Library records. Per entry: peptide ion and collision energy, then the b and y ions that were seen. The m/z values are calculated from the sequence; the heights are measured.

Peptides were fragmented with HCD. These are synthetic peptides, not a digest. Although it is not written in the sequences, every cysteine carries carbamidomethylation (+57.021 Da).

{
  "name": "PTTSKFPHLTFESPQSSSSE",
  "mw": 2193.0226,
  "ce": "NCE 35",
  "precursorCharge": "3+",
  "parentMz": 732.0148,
  "data": [[148.0604,799,"y1"],[199.1077,305,"b2"],[235.0925,999,"y2"],[300.1554,68,"b3"],[322.1245,131,"y3"],[387.1874,77,"b4"],[409.1565,30,"y4"],[448.7349,52,"b8 2+"],[496.1885,46,"y5"],[505.2769,89,"b9 2+"],[515.2824,147,"b5"],[555.8007,157,"b10 2+"],[629.3350,131,"b11 2+"],[662.3508,186,"b6"],[693.8563,230,"b12 2+"],[721.2999,49,"y7"],[737.3723,454,"b13 2+"],[759.4036,16,"b7"],[785.8986,51,"b14 2+"],[808.3319,13,"y8"],[849.9279,56,"b15 2+"],[893.4440,15,"b16 2+"],[896.4625,103,"b8"],[1009.5466,109,"b9"],[1110.5942,47,"b10"],[1257.6626,68,"b11"],[1386.7052,55,"b12"],[1473.7373,63,"b13"]]
}

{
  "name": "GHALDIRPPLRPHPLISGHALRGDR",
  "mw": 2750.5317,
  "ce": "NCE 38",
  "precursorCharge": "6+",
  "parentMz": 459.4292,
  "data": [[175.1190,476,"y1"],[195.0876,999,"b2"],[266.1248,373,"b3"],[275.4877,102,"y7 3+"],[290.1459,10,"y2"],[294.4949,25,"y8 3+"],[308.6799,30,"y5 2+"],[323.5055,19,"y9 3+"],[344.1985,245,"y6 2+"],[347.1674,93,"y3"],[379.2088,51,"b4"],[382.2141,18,"b7 2+"],[412.7279,131,"y7 2+"],[431.2458,20,"y12 3+"],[441.2386,192,"y8 2+"],[476.9321,10,"y13 3+"],[487.6126,125,"b13 3+"],[494.2358,245,"b5"],[519.9636,14,"b14 3+"],[541.2967,601,"y10 2+"],[557.6583,16,"b15 3+"],[597.8387,197,"y11 2+"],[607.3198,11,"b6"],[616.3525,15,"y5"],[631.3624,37,"y17 3+"],[646.3651,94,"y12 2+"],[663.7133,52,"y18 3+"],[687.3896,15,"y6"],[730.9153,33,"b13 2+"],[763.4210,19,"b7"],[1129.6589,10,"y20 2+"]]
}

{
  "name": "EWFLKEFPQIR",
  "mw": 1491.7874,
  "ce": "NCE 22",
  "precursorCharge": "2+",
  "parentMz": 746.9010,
  "data": [[175.1190,165,"y1"],[316.1292,270,"b2"],[459.2638,81,"y7 2+"],[463.1976,505,"b3"],[513.3143,396,"y4"],[515.8058,56,"y8 2+"],[576.2817,252,"b4"],[589.3400,632,"y9 2+"],[660.3828,488,"y5"],[682.3797,522,"y10 2+"],[704.3766,115,"b5"],[789.4254,999,"y6"],[833.4192,287,"b6"],[917.5203,589,"y7"],[980.4876,217,"b7"],[1030.6044,284,"y8"],[1177.6729,141,"y9"],[1318.6830,81,"b10"]]
}

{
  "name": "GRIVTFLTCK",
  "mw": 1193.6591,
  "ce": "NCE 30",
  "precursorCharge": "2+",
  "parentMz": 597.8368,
  "data": [[147.1128,392,"y1"],[214.1299,110,"b2"],[307.1435,999,"y2"],[327.2139,33,"b3"],[337.7029,28,"b6 2+"],[394.2449,66,"b7 2+"],[408.1911,576,"y3"],[426.2823,122,"b4"],[444.7687,102,"b8 2+"],[521.2752,117,"y4"],[524.7841,22,"b9 2+"],[527.3300,125,"b5"],[569.3260,7,"y9 2+"],[668.3436,89,"y5"],[674.3984,485,"b6"],[769.3913,148,"y6"],[787.4825,762,"b7"],[868.4597,95,"y7"],[888.5302,728,"b8"],[981.5438,119,"y8"],[1048.5608,311,"b9"]]
}

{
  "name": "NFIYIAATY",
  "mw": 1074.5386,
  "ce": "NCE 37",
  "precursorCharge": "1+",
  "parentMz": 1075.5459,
  "data": [[182.0812,27,"y1"],[262.1186,776,"b2"],[283.1288,45,"y2"],[354.1660,4,"y3"],[375.2027,999,"b3"],[538.2660,67,"b4"],[651.3501,10,"b5"]]
}

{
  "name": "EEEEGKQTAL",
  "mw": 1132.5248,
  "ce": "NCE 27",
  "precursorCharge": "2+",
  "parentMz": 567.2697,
  "data": [[132.1019,999,"y1"],[203.1390,596,"y2"],[259.0925,898,"b2"],[304.1867,86,"y3"],[373.7058,33,"y7 2+"],[388.1351,154,"b3"],[415.6800,13,"b7 2+"],[432.2453,80,"y4"],[438.2271,70,"y8 2+"],[466.2038,164,"b8 2+"],[501.7224,162,"b9 2+"],[502.7484,14,"y9 2+"],[517.1777,99,"b4"],[560.3402,122,"y5"],[574.1991,35,"b5"],[617.3617,982,"y6"],[702.2941,47,"b6"],[746.4043,572,"y7"],[830.3527,140,"b7"],[875.4469,818,"y8"],[931.4003,276,"b8"],[1002.4374,269,"b9"],[1004.4895,28,"y9"]]
}

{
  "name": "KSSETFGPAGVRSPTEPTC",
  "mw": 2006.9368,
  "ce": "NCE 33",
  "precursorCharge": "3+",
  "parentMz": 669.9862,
  "data": [[179.0485,999,"y1"],[216.1343,47,"b2"],[280.0962,357,"y2"],[303.1663,18,"b3"],[369.1768,20,"b7 2+"],[377.1489,577,"y3"],[417.7032,8,"b8 2+"],[432.2089,39,"b4"],[453.2218,6,"b9 2+"],[506.1915,6,"y4"],[533.2566,47,"b5"],[609.3173,43,"b12 2+"],[636.3061,14,"y12 2+"],[652.8333,32,"b13 2+"],[680.3250,64,"b6"],[737.3464,112,"b7"],[738.3510,41,"y14 2+"],[751.8835,88,"b15 2+"],[816.4048,442,"b16 2+"],[834.3992,6,"b8"],[864.9312,31,"b17 2+"],[905.4363,15,"b9"],[915.4550,40,"b18 2+"],[947.4251,19,"y8"],[962.4578,18,"b10"],[1061.5262,21,"b11"],[1103.5150,20,"y10"],[1174.5521,8,"y11"],[1304.6593,11,"b13"],[1631.8024,7,"b16"]]
}

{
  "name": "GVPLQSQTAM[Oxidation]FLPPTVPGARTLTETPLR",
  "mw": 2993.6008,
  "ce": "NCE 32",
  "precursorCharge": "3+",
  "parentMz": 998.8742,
  "data": [[157.0972,10,"b2"],[175.1190,56,"y1"],[254.1499,45,"b3"],[288.2030,5,"y2"],[367.2340,17,"b4"],[385.2558,17,"y3"],[486.3035,84,"y4"],[495.2926,25,"b5"],[582.3246,8,"b6"],[656.3726,175,"y12 2+"],[705.9068,28,"y13 2+"],[710.3832,7,"b7"],[716.3937,5,"y6"],[756.4307,8,"y14 2+"],[804.9570,71,"y15 2+"],[811.4308,6,"b8"],[853.4834,999,"y16 2+"],[882.4680,6,"b9"],[910.0255,158,"y17 2+"],[930.5255,9,"y8"],[983.5596,158,"y18 2+"],[1029.5034,7,"b10"],[1057.0774,85,"y19 2+"],[1092.5959,94,"y20 2+"],[1143.1198,100,"y21 2+"],[1207.1490,41,"y22 2+"],[1250.6650,111,"y23 2+"],[1305.6835,9,"b25 2+"],[1314.6943,30,"y24 2+"],[1371.2363,11,"y25 2+"],[1419.7627,10,"y26 2+"]]
}

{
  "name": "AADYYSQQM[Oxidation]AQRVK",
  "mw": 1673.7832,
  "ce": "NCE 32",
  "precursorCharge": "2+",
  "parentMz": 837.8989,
  "data": [[143.0815,103,"b2"],[147.1128,88,"y1"],[258.1085,999,"b3"],[402.2823,342,"y3"],[421.1718,452,"b4"],[530.3409,111,"y4"],[546.2849,126,"y9 2+"],[584.2351,261,"b5"],[601.3780,317,"y5"],[627.8166,363,"y10 2+"],[709.3483,471,"y11 2+"],[748.4134,286,"y6"],[766.8618,220,"y12 2+"],[876.4720,354,"y7"],[1004.5306,273,"y8"],[1091.5626,854,"y9"],[1254.6260,363,"y10"]]
}

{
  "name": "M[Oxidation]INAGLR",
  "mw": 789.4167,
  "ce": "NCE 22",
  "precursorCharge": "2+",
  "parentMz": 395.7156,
  "data": [[175.1190,84,"y1"],[261.1267,185,"b2"],[265.6559,9,"y5 2+"],[288.2030,42,"y2"],[345.2245,168,"y3"],[375.1697,56,"b3"],[416.2616,178,"y4"],[446.2068,10,"b4"],[530.3045,999,"y5"],[643.3886,138,"y6"]]
}